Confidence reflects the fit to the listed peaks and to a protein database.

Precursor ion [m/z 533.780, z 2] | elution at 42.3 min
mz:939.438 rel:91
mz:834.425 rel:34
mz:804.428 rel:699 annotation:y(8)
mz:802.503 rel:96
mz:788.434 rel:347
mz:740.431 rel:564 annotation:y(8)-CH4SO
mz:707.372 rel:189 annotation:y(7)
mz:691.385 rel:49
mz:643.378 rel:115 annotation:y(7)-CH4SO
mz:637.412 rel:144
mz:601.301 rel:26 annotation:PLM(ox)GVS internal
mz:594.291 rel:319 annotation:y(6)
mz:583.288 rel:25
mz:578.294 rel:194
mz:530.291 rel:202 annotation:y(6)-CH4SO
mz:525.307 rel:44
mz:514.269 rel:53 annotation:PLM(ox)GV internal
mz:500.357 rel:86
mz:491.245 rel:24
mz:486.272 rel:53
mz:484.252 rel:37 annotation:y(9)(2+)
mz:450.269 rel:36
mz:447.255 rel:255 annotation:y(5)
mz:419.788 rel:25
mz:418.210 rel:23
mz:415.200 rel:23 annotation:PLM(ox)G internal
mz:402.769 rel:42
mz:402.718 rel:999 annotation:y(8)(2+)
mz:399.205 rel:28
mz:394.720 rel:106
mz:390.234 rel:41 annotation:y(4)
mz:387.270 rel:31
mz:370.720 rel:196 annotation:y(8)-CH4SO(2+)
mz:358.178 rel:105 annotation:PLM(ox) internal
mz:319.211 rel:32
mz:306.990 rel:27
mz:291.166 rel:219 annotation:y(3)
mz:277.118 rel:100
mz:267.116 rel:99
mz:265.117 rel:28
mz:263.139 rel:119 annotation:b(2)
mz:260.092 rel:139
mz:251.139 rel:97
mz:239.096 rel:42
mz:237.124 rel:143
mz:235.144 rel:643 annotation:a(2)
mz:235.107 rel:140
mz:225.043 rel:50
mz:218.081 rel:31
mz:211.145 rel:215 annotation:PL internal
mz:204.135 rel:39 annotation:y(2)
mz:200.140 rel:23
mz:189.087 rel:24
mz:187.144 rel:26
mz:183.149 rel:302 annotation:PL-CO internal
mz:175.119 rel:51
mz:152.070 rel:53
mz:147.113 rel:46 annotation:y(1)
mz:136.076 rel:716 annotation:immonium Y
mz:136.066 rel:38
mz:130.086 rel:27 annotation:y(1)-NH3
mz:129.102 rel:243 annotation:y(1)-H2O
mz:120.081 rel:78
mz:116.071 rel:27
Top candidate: VYPLM(ox)GVSGK, probability 90%
Mods: oxidation on M5
Calculated monoisotopic mass: 1065.5529 Da
Intensity explained: 70%
From protein: Uroplakin-1a (UPK1A, O00322)
Order not shown by the fragments: none

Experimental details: The sample was prepared from Homo sapiens. The protease used was trypsin. The fragmentation method was HCD.